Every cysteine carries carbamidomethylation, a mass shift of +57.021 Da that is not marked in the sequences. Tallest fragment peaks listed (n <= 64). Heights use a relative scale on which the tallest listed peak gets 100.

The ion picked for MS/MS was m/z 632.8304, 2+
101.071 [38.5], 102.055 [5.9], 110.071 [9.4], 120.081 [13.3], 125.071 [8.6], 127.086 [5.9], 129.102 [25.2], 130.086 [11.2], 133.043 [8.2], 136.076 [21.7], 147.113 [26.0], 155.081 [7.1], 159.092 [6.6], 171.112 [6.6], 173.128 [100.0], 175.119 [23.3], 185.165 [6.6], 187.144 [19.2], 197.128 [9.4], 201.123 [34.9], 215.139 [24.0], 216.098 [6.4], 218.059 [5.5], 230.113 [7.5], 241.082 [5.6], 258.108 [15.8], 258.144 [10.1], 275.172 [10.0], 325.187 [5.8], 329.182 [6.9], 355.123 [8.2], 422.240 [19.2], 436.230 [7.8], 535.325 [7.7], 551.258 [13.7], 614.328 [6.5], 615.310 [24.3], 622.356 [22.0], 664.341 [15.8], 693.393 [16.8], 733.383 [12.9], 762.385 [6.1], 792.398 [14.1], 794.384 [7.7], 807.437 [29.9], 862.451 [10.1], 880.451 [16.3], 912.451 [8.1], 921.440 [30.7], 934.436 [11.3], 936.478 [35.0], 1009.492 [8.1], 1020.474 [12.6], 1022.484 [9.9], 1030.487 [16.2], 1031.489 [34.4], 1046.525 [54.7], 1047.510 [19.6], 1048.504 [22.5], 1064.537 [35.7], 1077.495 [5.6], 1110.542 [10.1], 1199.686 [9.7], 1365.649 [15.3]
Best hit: SIQENASLFQK
ID confidence: near certain
Molecular formula: C55H89N15O19
Theoretical neutral mass: 1263.6459 Da
Precursor error: +0.3 ppm
Explained intensity: 53%
Backbone bonds with an ion: 9 of 10
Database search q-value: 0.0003
Measured neutral mass: 1263.646 Da
Order not fixed by the main ion series: S1-I2
Ions assigned: 147.113 -> y1+; 275.172 -> y2+; 422.240 -> y3+; 535.325 -> y4+; 622.356 -> y5+; 693.393 -> y6+; 807.437 -> y7+; 936.478 -> y8+; 1064.537 -> y9+; 201.123 -> b2+; 329.182 -> b3+; 129.102 -> y1-H2O+; 130.086 -> y1-NH3+; 258.144 -> y2-NH3+; 1046.525 -> y9-H2O+; 1047.510 -> y9-NH3+; 173.128 -> a2+; 230.113 -> int. QE-CO; 258.108 -> int. QE; 101.071 -> immonium Q; 102.055 -> immonium E; 120.081 -> immonium F; 1048.504 -> y9-NH3+ isotope

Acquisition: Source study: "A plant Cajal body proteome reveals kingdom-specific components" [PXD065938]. The sample material stems from Nicotiana benthamiana. The sample: material: leaf nuclear fractions and isolated Cajal bodies; extract: fluorescence-activated sorted nuclei and particles, crosslink reversed; method: label-free, Orbitrap Exploris 480, top20 HCD; pooled peak list. Peptides were produced with trypsin as the protease. Peaks come from MaxQuant's processed lists, in which most multiply charged fragments are given as 1+.